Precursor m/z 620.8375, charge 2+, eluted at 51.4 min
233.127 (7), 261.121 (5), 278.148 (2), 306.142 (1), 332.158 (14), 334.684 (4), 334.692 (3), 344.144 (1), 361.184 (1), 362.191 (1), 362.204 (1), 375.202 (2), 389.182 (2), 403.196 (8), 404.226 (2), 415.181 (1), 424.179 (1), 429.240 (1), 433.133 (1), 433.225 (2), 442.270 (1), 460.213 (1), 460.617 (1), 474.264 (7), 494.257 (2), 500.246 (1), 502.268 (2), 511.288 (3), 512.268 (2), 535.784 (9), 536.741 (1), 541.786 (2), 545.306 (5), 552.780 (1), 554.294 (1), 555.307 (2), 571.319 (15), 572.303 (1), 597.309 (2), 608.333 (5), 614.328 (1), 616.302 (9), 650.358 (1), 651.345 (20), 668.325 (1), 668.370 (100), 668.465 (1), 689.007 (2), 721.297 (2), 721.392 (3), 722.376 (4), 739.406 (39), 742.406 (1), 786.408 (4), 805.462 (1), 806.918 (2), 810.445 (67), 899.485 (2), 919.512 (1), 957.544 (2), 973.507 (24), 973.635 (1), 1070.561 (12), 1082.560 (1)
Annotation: 361.184 y3, 474.264 y4, 571.319 y5, 668.370 y6, 334.692 y6^2, 739.406 y7, 810.445 y8, 973.507 y9, 1070.561 y10, 535.784 y10^2, 502.268 b5, 554.294 y5-17, 650.358 y6-18, 651.345 y6-17, 721.392 y7-18, 722.376 y7-17, 233.127 int. PY-28, 261.121 int. PY, 306.142 int. YAA, 332.158 int. PYA, 403.196 int. PYAA, 494.257 int. PPIGE, 500.246 int. PYAAP
Candidate: GLPYAAPPIGER
Probability correct: 0.99
Next best: -
Calculated monoisotopic mass: 1239.6612 Da | Error: -0.6 ppm | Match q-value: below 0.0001 | Observed mass: 1239.660 Da

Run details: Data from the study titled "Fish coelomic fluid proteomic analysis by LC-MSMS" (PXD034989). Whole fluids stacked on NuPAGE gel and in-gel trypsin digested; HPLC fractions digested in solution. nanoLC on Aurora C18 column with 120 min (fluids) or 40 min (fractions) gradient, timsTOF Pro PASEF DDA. The peptides come from proteins digested with trypsin. Note that the instrument was timsTOF Pro.